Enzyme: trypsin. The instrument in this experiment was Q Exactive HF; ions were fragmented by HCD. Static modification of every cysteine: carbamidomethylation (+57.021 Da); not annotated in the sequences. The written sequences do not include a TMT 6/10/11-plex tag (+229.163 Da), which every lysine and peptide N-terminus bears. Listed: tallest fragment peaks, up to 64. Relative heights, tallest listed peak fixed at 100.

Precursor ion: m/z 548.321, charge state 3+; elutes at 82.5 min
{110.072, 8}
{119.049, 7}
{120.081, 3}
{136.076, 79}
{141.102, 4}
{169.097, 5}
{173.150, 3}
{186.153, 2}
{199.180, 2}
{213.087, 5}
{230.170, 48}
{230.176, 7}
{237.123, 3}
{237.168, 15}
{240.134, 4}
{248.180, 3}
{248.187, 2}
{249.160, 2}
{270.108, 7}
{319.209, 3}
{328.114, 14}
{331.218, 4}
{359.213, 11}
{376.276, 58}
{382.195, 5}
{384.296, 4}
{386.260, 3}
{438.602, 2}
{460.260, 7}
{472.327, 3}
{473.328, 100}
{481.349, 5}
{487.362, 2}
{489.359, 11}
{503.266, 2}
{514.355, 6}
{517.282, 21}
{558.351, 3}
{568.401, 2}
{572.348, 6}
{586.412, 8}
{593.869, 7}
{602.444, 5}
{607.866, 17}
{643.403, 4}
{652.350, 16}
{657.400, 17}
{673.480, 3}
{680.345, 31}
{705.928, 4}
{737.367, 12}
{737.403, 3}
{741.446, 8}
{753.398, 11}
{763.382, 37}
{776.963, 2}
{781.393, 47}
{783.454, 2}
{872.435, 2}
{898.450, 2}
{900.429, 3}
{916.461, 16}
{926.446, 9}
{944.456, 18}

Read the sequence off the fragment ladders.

From precursor m/z 548.321 and charge 3+, the neutral mass comes to 1641.941 Da.

The y ions, taken from the C-terminus, build up from water plus a proton (19.018):
y1 376.276: +357.258 = K(+229.16)
y2 473.328: +97.052 = P
y3 586.412: +113.084 = L/I
The last y ion falls 1056.54 short of MH+, which corresponds to a gap, not read here

b series, reading in from the N-terminus, initial value a proton (1.007):
b1 359.213: +358.206 = E with the terminal +229.16
b2 460.260: +101.047 = T
b3 517.282: +57.022 = G
b4 680.345: +163.063 = Y
b5 781.393: +101.048 = T
b6 944.456: +163.063 = Y

Joining the ladders at b 944.456 and y 586.412: 113.09 = L/I

Matched to ETGYTYILPK, 1641.938 Da calc. Caveat: nothing in these steps tells L from I.

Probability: 99%
Peak labels:
m/z 136.08: imm. Y
m/z 230.17: intact tag
m/z 237.17: y(2) 2+
m/z 331.22: a(1)
m/z 359.21: b(1)
m/z 376.28: y(1)
m/z 460.26: b(2)
m/z 473.33: y(2)
m/z 517.28: b(3)
m/z 568.40: y(3)-H2O
m/z 586.41: y(3)
m/z 652.35: a(4)
m/z 680.35: b(4)
m/z 753.40: a(5)
m/z 763.38: b(5)-H2O
m/z 781.39: b(5)
m/z 916.46: a(6)
m/z 926.45: b(6)-H2O
m/z 944.46: b(6)